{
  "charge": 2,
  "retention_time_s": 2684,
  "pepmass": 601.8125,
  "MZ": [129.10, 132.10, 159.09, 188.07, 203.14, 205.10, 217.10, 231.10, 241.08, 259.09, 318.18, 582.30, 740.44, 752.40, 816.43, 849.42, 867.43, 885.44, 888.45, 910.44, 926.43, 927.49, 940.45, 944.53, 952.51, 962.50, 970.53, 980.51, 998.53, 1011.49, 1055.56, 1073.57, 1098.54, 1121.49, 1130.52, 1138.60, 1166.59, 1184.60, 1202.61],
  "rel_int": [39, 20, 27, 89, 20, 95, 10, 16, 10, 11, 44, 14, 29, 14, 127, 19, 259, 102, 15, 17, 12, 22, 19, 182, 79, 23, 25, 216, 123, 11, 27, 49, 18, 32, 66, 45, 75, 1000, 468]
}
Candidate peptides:
#1 EEKGRLGDLW (secure, 99%)
Formula: C53H83N15O17
Theoretical neutral mass: 1201.6091 Da
Matched intensity: 52%
Bonds covered: 5 of 9
From protein: Tumor necrosis factor receptor superfamily member 18 (TNFRSF18, Q9Y5U5)
Observed mass: 1201.610 Da
Residues the ladder does not order: G4-D8
Ion assignments: 205.10 y1, 318.18 y2, 816.43 y7, 944.53 y8, 1073.57 y9, 259.09 b2, 885.44 b8, 998.53 b9, 1055.56 y9-H2O, 241.08 b2-H2O, 582.30 b5-H2O, 752.40 b7-H2O, 867.43 b8-H2O, 980.51 b9-H2O, 231.10 a2, 970.53 a9, 1202.61 precursor, 159.09 Imm-W

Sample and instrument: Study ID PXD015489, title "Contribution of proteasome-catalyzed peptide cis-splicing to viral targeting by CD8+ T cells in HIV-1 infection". The biological source of the sample is Homo sapiens. The sample: strain: C8166; material: T cell line cells; treatment: HIV-1 IIIB infection; extract: HLA class I-bound peptides (W6/32 immunoprecipitation). Protease treatment was omitted before the peptides were measured. Instrument used: Orbitrap Fusion Lumos.